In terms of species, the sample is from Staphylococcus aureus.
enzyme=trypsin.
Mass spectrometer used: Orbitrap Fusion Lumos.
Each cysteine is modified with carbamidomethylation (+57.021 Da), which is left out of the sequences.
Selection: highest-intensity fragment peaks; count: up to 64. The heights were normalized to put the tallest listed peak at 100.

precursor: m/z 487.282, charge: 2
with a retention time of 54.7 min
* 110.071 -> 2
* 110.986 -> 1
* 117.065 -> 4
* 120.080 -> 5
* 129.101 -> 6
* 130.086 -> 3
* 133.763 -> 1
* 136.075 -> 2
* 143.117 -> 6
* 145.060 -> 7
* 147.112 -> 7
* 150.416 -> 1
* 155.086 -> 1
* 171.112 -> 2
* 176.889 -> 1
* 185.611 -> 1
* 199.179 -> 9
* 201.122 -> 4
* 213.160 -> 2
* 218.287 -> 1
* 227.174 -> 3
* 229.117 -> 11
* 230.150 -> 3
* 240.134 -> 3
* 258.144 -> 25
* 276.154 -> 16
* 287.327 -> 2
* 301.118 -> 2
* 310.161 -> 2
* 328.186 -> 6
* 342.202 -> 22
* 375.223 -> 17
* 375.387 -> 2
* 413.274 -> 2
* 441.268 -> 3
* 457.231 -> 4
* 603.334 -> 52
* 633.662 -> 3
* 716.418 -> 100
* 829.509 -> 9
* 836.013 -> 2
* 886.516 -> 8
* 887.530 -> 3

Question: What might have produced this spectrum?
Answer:
- SGIIDIVEK | 99%

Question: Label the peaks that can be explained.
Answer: 716.418: y6, 603.334: y5, 258.144: b3, 342.202: internal-IID, 375.223: y3, 276.154: y2, 229.117: internal-ID, 829.509: y7, 199.179: internal-II-CO, 886.516: y8, 147.112: y1, 145.060: b2, 328.186: internal-DIV, 143.117: internal-GI-CO, 129.101: y1-H2O, 201.122: internal-ID-CO, 457.231: internal-DIVE, 117.065: a2, 441.268: internal-IDIV, 240.134: b3-H2O, 227.174: internal-II, 130.086: y1-NH3, 230.150: a3, 213.160: internal-IV, 171.112: internal-GI